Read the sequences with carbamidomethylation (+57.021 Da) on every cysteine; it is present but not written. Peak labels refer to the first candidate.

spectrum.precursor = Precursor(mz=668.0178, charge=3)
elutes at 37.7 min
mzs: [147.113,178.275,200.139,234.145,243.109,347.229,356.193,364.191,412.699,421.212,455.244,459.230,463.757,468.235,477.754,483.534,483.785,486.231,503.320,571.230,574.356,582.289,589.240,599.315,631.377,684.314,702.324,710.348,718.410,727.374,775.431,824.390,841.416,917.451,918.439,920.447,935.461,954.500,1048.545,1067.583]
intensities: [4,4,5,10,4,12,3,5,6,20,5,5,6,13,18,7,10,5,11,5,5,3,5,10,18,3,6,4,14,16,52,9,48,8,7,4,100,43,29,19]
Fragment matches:
147.113  y1
234.145  y2
347.229  y3
503.320  y5
574.356  y6
631.377  y7
718.410  y8
775.431  y9
935.461  y10
468.235  y10 2+
1048.545  y11
486.231  b4
599.315  b5
727.374  b6
364.191  b6 2+
841.416  b7
421.212  b7 2+
954.500  b8
477.754  b8 2+
1067.583  b9
917.451  y10-H2O
918.439  y10-NH3
459.230  y10-H2O 2+
582.289  b5-NH3
710.348  b6-NH3
824.390  b7-NH3
412.699  b7-NH3 2+
243.109  int(QN)
356.193  int(NLQ)
Peptide matches: {"KNENLQNLLCGSGAGVISK": 0.99}
Modifications: only the fixed ones
Monoisotopic mass: 2001.0313 Da
Precursor error: +0.1 ppm
Backbone bonds with an ion: 14 of 18
From protein: Mitochondrial thiamine pyrophosphate carrier (SLC25A19, Q9HC21)
Position in protein: 213-231
Taxon: Homo sapiens
Precursor neutral mass: 2001.032 Da
Order not shown by the fragments: K1-N4, G15-V16

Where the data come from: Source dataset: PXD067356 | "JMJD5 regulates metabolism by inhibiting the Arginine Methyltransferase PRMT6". Organisms in this study: Homo sapiens and Mus musculus. Digestion enzyme: trypsin. Instrument and fragmentation method: Orbitrap Fusion Lumos, HCD.